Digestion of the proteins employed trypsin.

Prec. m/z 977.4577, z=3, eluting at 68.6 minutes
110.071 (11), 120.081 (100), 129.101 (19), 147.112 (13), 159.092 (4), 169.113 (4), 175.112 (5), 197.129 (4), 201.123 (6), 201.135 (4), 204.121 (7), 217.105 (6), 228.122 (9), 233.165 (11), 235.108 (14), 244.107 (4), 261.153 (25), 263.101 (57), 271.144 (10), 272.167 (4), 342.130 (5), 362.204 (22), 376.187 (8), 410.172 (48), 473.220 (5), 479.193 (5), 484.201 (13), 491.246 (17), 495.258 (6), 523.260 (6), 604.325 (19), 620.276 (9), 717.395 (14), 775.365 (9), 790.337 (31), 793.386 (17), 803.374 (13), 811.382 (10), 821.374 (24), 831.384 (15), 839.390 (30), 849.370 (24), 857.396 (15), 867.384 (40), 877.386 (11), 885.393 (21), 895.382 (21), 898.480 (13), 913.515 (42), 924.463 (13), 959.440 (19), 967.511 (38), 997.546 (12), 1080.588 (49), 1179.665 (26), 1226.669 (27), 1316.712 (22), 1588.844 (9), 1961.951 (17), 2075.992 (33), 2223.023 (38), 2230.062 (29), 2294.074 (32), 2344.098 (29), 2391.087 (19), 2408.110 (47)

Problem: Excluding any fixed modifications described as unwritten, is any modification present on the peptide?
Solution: Reportable modification: yes; oxidation on M7.

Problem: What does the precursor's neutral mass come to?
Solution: Taking the proton mass 1.00728 off the m/z and then multiplying by 3 gives 2929.351 Da.

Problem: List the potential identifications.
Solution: FDFLNAM[Oxidation]NDEESNAHVISYLLETGGK (secure, 99%)

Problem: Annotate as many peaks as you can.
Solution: [(120.081, "immonium F"), (263.101, "b(2)"), (1080.588, "y(10)"), (410.172, "b(3)"), (2408.110, "y(22)"), (2223.023, "y(20)"), (967.511, "y(9)"), (2075.992, "y(19)"), (2294.074, "y(21)"), (2344.098, "y(22)-CH4SO"), (2230.062, "y(21)-CH4SO"), (1179.665, "y(11)"), (261.153, "y(3)"), (1316.712, "y(12)"), (362.204, "y(4)"), (2391.087, "y(22)-NH3"), (604.325, "y(6)"), (129.101, "y(1)-H2O"), (491.246, "y(5)"), (1961.951, "y(18)"), (235.108, "a(2)"), (147.112, "y(1)"), (110.071, "immonium H"), (1588.844, "y(15)"), (620.276, "b(5)-NH3"), (376.187, "internal-DFL"), (495.258, "a(4)"), (201.123, "internal-IS"), (523.260, "b(4)")]

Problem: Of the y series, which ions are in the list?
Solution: y1, y3, y4, y5, y6, y9, y10, y11, y12, y15, y18, y19, y20, y21 and y22.

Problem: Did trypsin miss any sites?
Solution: No site was missed.

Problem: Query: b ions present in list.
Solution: b2, b3 and b4.